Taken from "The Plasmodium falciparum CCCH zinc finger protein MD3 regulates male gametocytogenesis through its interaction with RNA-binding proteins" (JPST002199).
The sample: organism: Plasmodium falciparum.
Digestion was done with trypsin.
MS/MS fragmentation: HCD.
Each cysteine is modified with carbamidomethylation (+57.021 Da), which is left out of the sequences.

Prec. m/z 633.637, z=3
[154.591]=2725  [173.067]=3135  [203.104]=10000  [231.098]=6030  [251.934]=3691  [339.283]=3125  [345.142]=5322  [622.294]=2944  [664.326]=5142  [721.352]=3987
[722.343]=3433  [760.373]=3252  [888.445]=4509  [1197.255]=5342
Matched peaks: 760.373: y6; 888.445: y7 +K; 664.326: y12(2+); 721.352: y13(2+) +N; 231.098: b2 +TE; 345.142: b3 +N; 203.104: a2
Proposed peptides: {"TENINSSGAHKNINEDR": "fairly high, 90%"}
PTMs: none
Molecular formula: C75H123N27O31
Calculated mass: 1897.8878 Da
Explained intensity: 61%
Cleavages seen: 6 of 16
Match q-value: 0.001